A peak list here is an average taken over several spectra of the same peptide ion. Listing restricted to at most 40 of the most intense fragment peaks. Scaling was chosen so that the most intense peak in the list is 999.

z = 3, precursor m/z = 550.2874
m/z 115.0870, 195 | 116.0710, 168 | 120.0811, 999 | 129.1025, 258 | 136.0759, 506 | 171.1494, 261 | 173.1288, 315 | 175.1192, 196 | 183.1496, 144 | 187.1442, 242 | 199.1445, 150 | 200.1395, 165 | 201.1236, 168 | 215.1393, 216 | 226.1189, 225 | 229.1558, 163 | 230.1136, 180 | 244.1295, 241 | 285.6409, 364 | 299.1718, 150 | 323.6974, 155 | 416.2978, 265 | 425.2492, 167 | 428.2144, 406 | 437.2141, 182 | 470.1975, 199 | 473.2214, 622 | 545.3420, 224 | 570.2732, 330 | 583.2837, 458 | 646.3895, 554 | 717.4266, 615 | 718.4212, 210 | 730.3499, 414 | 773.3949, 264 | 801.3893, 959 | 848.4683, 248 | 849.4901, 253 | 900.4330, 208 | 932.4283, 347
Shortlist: {"E(pyro)SDRLFAMATELRK": "99%"}
PTMs: cyclisation to pyroglutamate on E1; Formula: C71H117N21O22S; Bond coverage: 8 of 13
Matched peaks: y3 416.2978, y4 545.3420, y5 646.3895, y5 2+ 323.6974, y6 717.4266, y7 848.4683, b4 470.1975, b5 583.2837, b6 730.3499, b7 801.3893, b8 932.4283, y1-H2O 129.1025, y3-NH3 2+ 200.1395, a7 773.3949, Imm-F 120.0811, y6 13C 718.4212

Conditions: organism=Escherichia coli. The spectra were recorded with HCD fragmentation.